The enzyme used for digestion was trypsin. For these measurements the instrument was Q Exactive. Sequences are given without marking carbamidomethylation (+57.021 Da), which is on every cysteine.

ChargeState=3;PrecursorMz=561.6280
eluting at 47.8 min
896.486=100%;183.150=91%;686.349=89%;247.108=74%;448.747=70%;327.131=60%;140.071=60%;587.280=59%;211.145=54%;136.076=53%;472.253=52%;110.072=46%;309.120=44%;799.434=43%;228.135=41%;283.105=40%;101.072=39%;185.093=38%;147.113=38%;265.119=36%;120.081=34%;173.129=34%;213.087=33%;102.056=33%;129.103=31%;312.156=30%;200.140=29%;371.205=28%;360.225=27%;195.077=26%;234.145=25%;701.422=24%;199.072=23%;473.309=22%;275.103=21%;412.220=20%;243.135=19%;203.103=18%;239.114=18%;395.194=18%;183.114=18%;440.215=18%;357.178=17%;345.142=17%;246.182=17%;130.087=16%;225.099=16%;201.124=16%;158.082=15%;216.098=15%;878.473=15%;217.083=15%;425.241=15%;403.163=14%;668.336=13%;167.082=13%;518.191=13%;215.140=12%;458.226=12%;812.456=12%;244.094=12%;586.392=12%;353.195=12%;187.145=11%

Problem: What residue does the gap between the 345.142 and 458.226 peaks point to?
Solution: The residue mass of leucine or isoleucine (L/I) is 113.084, which matches the gap of 113.084.

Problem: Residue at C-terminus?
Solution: Lysine, written K.

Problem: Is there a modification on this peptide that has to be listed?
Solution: No, nothing to report.

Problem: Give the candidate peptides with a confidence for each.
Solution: ETNLESLPLVDTHSK
Assignment confidence: very high

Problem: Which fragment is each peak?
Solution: y1 +K 147.113; y2 +S 234.145; y3 +H 371.205; y4 +T 472.253; y5 +D 587.280; y6 +V 686.349; y7 +L 799.434; y8 +P 896.486; y8++ 448.747; b3 +ETN 345.142; b4 +L 458.226; y1-H2O 129.103; y1-NH3 130.087; y3-H2O 353.195; y6-H2O 668.336; y8-H2O 878.473; b2-H2O 213.087; b3-H2O 327.131; b4-H2O 440.215; a1 102.056; a2 203.103; internal SL-CO 173.129; internal SL-H2O 183.114; internal LP-CO 183.150; internal ES-H2O 199.072; internal NL-CO 200.140; internal SL 201.124; internal LP 211.145; internal LE-CO 215.140; internal TN 216.098; internal ES 217.083; internal HS 225.099; internal NL 228.135; internal TH 239.114; internal LE 243.135; internal NLE 357.178; internal PLVD 425.241; imm H 110.072
Likely interfering peptide: EYQDLLNVK [z=2] - y2 246.182; y3 360.225; y4 473.309; y5 586.392; y6 701.422